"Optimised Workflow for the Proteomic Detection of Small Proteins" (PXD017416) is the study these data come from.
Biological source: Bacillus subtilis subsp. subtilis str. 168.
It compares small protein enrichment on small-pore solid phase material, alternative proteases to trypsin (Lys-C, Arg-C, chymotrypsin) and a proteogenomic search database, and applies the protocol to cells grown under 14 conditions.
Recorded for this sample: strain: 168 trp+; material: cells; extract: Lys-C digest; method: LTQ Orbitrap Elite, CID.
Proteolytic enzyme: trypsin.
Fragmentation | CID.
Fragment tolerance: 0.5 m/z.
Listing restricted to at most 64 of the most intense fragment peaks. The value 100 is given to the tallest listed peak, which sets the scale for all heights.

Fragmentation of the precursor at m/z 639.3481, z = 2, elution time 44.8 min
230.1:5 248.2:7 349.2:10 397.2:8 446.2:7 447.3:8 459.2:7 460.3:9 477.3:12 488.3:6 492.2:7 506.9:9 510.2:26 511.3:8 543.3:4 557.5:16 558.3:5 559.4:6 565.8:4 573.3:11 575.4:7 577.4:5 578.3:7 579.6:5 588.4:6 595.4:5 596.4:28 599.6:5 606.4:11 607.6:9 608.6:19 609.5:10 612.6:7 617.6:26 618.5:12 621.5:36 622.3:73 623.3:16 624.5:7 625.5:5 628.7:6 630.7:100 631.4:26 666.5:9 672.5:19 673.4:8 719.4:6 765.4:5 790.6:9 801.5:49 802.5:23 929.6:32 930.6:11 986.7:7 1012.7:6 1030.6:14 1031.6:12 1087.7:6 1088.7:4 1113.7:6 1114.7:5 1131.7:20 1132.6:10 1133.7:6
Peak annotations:
y(2) +TK 248.2
y(3) +T 349.2
y(4) +Q 477.3
y(5) +E 606.4
y(6) +I 719.4
y(7) +A 790.6
b(4) 488.3
b(5) +A 559.4
b(6) +I 672.5
b(7) +E 801.5
b(8) +Q 929.6
b(9) +T 1030.6
b(10) +T 1131.7
y(2)-18 230.1
y(4)-18 459.2
y(5)-18 588.4
b(9)-18 1012.7
b(10)-18 1113.7
a(4) or y(4)-17 460.3
precursor-18(2+) 630.7
b(6) iso1 673.4
b(7) iso1 802.5
b(8) iso1 930.6
b(10) iso1 1132.6
Peptide matches:
  SMLRAIEQTTK | firm
Modifications: none | Chemical formula: C53H96N16O18S | Precursor mass error: +0.6 ppm | Intensity explained: 45% | Bond coverage: 7 of 10 | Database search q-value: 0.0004 | Protein: DEAD-box ATP-dependent RNA helicase CshA (cshA, P96614) | Protein positions: 351-361 | Species: Bacillus subtilis | Precursor neutral mass: 1276.682 Da